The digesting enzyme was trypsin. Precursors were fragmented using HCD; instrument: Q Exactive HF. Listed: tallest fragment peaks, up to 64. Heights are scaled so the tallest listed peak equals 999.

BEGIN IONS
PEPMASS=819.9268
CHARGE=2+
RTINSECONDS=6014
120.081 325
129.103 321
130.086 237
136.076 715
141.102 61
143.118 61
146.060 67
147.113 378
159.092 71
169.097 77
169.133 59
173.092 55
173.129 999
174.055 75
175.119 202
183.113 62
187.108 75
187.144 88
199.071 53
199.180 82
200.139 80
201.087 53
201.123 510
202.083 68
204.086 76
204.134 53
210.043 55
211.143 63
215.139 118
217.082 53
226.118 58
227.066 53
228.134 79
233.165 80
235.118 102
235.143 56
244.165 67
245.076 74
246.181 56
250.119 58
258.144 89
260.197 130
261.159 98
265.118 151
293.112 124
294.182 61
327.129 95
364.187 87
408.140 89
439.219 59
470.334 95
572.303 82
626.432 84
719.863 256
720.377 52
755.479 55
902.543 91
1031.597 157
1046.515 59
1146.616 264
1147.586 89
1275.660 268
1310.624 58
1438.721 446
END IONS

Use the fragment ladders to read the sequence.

Neutral precursor mass: 1637.839 Da, from m/z 819.9268 at charge 2+.

The y ions, taken from the C-terminus, build up from water plus a proton (19.018):
y1 147.113: +128.095 = K
y2 260.197: +113.084 = L/I
y4 470.334: +210.137 = a gap that may be L/I + P (this step gives no order)
y5 626.432: +156.098 = R
y6 755.479: +129.047 = E
y7 902.543: +147.064 = F
y8 1031.597: +129.054 = E
y9 1146.616: +115.019 = D
y10 1275.660: +129.044 = E
y11 1438.721: +163.061 = Y
How far from the last y ion to MH+? 200.13 = a gap that may be L/I + S, or T + V (this step gives no order)

b ladder, starting at 1.007 for a proton, read from the N-terminus:
b2 201.123: +200.116 = a gap that may be L/I + S, or T + V (this step gives no order)
b3 364.187: +163.064 = Y

What the steps support is [200.116 Da]YEDEFER[210.137 Da]LK; they leave the rest open. I and L are not distinguished.

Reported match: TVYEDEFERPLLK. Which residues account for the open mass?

200.116: TV, 200.116 by calculation
210.137: PL, 210.137 by calculation
Calculated mass 1637.830 Da; observed 1637.839 Da.

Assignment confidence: high
Ion assignments: 120.081 Imm-F, 129.103 y1-H2O, 130.086 y1-NH3, 136.076 Imm-Y, 147.113 y1, 173.129 a2, 183.113 b2-H2O, 201.123 b2, 211.143 internal PL, 217.082 internal ED-CO, 227.066 internal ED-H2O, 245.076 internal ED, 260.197 y2, 265.118 internal YE-CO, 293.112 internal YE, 364.187 b3, 408.140 internal YED, 470.334 y4, 626.432 y5, 719.863 y11++, 755.479 y6, 902.543 y7, 1031.597 y8, 1146.616 y9, 1275.660 y10, 1438.721 y11